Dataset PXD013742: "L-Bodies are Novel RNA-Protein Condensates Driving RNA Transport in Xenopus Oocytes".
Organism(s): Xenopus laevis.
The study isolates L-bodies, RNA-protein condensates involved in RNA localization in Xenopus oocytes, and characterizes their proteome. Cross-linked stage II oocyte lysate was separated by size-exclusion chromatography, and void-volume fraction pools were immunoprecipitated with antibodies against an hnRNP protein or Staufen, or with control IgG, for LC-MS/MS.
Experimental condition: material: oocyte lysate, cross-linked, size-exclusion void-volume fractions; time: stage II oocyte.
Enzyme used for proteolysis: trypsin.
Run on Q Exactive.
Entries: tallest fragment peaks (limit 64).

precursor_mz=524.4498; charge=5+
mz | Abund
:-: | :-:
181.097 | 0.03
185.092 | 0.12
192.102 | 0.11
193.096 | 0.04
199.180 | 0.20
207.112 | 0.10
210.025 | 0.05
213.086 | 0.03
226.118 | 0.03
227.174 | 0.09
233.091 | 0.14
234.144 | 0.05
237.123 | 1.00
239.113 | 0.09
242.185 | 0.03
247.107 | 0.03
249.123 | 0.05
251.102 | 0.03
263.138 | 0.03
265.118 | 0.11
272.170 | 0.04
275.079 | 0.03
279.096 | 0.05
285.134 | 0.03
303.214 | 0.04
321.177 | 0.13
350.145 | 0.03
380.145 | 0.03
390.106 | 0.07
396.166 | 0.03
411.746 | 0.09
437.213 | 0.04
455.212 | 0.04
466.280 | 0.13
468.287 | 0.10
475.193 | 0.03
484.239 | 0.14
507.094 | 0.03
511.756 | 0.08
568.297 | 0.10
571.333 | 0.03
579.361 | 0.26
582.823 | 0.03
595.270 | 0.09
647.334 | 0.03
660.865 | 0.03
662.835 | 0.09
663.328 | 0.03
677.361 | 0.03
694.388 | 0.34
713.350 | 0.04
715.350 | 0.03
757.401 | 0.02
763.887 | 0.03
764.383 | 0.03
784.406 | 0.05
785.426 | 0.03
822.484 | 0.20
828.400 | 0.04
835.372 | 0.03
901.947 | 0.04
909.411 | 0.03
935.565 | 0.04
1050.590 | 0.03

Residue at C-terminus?
R = arginine.

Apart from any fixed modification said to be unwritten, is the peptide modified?
Modified: yes (carbamidomethylation on C12).

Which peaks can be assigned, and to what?
303.21 = y2 +KR, 466.28 = y3 +Y, 579.36 = y4 +I, 694.39 = y5 +D, 822.48 = y6 +K, 411.75 = y6++, 935.57 = y7 +I, 468.29 = y7++, 1050.59 = y8 +D, 582.82 = y9++ +N, 662.84 = y10++ +C(cam), 763.89 = y12++ +TT, 828.40 = y13++ +E, 901.95 = y14++ +F, 265.12 = b2 +TY, 380.15 = b3 +D, 677.36 = y5-NH3, 247.11 = b2-H2O, 237.12 = a2, 185.09 = int DP-CO, 213.09 = int DP, 239.11 = int TH, 242.19 = int IK, 251.10 = int YD-CO, 275.08 = int C(cam)N, 279.10 = int YD, 285.13 = int HF, 390.11 = int C(cam)ND, 437.21 = int PTTH, 764.38 = y12++ isotope

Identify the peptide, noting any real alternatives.
TYDPTTHFETTC(cam)NDIKDIYKR
Reliability: 99%